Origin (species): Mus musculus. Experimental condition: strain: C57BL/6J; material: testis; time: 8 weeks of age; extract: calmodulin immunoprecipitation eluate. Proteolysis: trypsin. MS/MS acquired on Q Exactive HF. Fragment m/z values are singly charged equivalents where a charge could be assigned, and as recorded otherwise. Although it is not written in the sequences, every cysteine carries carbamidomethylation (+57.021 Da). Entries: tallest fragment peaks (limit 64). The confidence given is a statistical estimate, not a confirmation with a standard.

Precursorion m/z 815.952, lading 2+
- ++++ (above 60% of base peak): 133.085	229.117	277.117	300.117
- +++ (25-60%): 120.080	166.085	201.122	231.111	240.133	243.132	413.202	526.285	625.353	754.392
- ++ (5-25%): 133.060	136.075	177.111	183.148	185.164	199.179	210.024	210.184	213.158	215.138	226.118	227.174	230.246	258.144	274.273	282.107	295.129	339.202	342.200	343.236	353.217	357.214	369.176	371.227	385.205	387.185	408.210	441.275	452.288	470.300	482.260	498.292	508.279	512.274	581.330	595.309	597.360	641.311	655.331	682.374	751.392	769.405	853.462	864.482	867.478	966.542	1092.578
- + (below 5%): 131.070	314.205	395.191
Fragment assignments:
y1 166.085
y2 295.129
y3 408.210
b2 229.117
b3 342.200
b5 526.285
b6 641.311
b7 754.392
b8 867.478
b9 966.542
y2-H2O 277.117
b5-H2O 508.279
b11-H2O 1092.578
a2 201.122
a3 314.205
a5 498.292
int(LV-CO) 185.164
int(LL-CO) 199.179
int(LV) 213.158
int(EI-CO) 215.138
int(LL) 227.174
int(GSI-H2O) 240.133
int(EI) 243.132
int(GSI) 258.144
int(PSD-H2O) 282.107
int(PSD) 300.117
int(LVGS) 357.214
int(GSII) 371.227
int(IPSD) 413.202
int(PSDLLV) 625.353
immonium F 120.080
Match: VEIPSDLLVGSIIEF [near certain]
Molecular formula: C76H123N15O24
Matched intensity: 70%
Bond coverage: 10 of 14
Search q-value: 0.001
Source protein: Zona pellucida sperm-binding protein 3 receptor (Zp3r, Q60736)
Neutral mass: 1629.889 Da
Specificity: one end was not made by the enzyme
Residues the ladder does not order: V1-E2, P4-S5, G10-I12